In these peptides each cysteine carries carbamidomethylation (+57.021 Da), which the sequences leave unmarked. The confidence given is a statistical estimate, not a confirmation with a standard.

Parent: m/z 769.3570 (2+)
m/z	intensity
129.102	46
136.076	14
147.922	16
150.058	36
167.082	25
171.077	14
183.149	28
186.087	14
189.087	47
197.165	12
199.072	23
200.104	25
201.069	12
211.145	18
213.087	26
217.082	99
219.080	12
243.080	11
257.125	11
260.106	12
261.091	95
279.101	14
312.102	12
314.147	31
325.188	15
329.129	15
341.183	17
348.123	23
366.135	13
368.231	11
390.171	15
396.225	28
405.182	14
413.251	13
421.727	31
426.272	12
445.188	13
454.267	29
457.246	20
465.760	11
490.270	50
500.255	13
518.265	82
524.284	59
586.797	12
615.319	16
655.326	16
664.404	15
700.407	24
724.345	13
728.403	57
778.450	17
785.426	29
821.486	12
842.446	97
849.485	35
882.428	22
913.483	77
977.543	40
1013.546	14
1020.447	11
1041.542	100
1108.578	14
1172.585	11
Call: KEM(ox)LPIGGAQMSEM (prob. 99%)
Calculated monoisotopic mass: 1536.6986 Da | Intensity explained: 82% | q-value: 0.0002 | Protein: Coiled-coil domain-containing protein 51 (CELE_ZC477.3, H2KZ70) | Organism: Caenorhabditis elegans | Cleavage: one end was not made by the enzyme | Stretches of unproven order: K1-M3
Ion assignments:
- y1, 150.058
- internal LP-CO, 183.149
- internal GGA, 186.087
- internal SE-CO, 189.087
- internal SE-H2O, 199.072
- internal AQ, 200.104
- internal MS-H2O, 201.069
- internal LP, 211.145
- internal SE, 217.082
- internal MS, 219.080
- internal GAQ, 257.125
- internal QM, 260.106
- y2-H2O, 261.091
- y2, 279.101
- internal GGAQ, 314.147
- internal PIGG, 325.188
- b3-CH4SO, 341.183
- y3-H2O, 348.123
- y3, 366.135
- internal EM(ox)L, 390.171
- internal PIGGA, 396.225
- b3, 405.182
- b8^2+, 421.727
- b4-CH4SO, 454.267
- b9^2+, 457.246
- a4, 490.270
- b4-H2O, 500.255
- b4, 518.265
- internal PIGGAQ, 524.284
- b11^2+, 586.797
- b5, 615.319
- b6-CH4SO, 664.404
- a6, 700.407
- b6, 728.403
- b8-CH4SO, 778.450
- b7, 785.426
- b8, 842.446
- b9-CH4SO, 849.485
- b9, 913.483
- b10-CH4SO, 977.543
- a10, 1013.546
- y10, 1020.447
- b10, 1041.542
- b11-CH4SO, 1108.578
- b11, 1172.585

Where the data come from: The sample derives from Caenorhabditis elegans. Cleaved with chymotrypsin.